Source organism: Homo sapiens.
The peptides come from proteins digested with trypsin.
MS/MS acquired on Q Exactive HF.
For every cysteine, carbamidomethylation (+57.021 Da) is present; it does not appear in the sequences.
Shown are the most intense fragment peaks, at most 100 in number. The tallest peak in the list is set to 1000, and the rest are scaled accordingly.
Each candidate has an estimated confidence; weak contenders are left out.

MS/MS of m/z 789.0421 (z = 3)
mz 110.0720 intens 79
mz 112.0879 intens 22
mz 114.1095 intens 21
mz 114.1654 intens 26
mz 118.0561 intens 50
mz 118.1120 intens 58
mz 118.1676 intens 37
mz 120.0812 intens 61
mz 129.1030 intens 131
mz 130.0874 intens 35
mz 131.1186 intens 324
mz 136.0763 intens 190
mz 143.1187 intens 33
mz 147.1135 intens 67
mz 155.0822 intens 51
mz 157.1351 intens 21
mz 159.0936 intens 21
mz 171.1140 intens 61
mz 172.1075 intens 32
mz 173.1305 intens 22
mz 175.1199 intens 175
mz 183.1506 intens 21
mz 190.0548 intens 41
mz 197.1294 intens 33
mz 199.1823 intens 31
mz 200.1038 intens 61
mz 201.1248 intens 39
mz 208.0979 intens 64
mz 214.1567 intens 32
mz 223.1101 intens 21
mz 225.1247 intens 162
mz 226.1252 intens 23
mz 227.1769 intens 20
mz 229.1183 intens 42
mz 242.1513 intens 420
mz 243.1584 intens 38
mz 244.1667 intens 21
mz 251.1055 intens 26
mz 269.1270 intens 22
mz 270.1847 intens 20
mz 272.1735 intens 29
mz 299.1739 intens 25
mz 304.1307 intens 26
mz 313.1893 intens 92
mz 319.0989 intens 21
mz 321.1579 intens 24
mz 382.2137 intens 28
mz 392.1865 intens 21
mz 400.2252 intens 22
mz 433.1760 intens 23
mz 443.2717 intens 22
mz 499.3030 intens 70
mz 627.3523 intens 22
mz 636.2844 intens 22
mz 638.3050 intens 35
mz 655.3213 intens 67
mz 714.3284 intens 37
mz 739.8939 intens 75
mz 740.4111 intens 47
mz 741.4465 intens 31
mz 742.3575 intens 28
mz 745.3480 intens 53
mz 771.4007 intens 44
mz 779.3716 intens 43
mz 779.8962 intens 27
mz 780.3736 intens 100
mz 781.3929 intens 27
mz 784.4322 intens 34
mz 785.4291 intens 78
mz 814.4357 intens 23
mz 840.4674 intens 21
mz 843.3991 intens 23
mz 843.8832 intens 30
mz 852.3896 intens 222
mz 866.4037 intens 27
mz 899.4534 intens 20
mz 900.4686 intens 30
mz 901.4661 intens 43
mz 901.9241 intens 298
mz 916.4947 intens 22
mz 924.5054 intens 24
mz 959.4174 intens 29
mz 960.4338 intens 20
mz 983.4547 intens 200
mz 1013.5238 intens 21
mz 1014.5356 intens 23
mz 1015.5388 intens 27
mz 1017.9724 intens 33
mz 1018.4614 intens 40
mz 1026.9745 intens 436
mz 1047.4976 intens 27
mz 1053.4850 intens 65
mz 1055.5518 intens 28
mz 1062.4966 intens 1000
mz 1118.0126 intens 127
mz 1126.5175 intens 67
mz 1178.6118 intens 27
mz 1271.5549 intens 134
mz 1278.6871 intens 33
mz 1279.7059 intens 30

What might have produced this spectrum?
LQASYVEFRPSQGCSPGYYR
Assignment confidence: 99%

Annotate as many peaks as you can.
112.0879 = imm R-NH3 | 120.0812 = imm F | 136.0763 = imm Y | 155.0822 = internal-PG | 172.1075 = internal-QA-CO | 175.1199 = y1 | 200.1038 = internal-QA | 201.1248 = internal-VE-CO | 214.1567 = a2 | 223.1101 = internal-SY-CO | 225.1247 = b2-NH3 | 229.1183 = internal-VE | 242.1513 = b2 | 251.1055 = internal-SY | 313.1893 = b3 | 321.1579 = y2-NH3 | 382.2137 = b4-H2O | 392.1865 = internal-YVE | 400.2252 = b4 | 636.2844 = y11^2 | 638.3050 = y5-NH3 | 655.3213 = y5 | 714.3284 = y12^2 | 742.3575 = y6 | 843.8832 = y14-NH3^2 | 852.3896 = y14^2 | 901.9241 = y15^2 | 959.4174 = y8 | 983.4547 = y16^2 | 1017.9724 = y17-H2O^2 | 1018.4614 = y17-NH3^2 | 1026.9745 = y17^2 | 1053.4850 = y18-H2O^2 | 1062.4966 = y18^2 | 1118.0126 = y19-NH3^2 | 1126.5175 = y19^2 | 1271.5549 = y11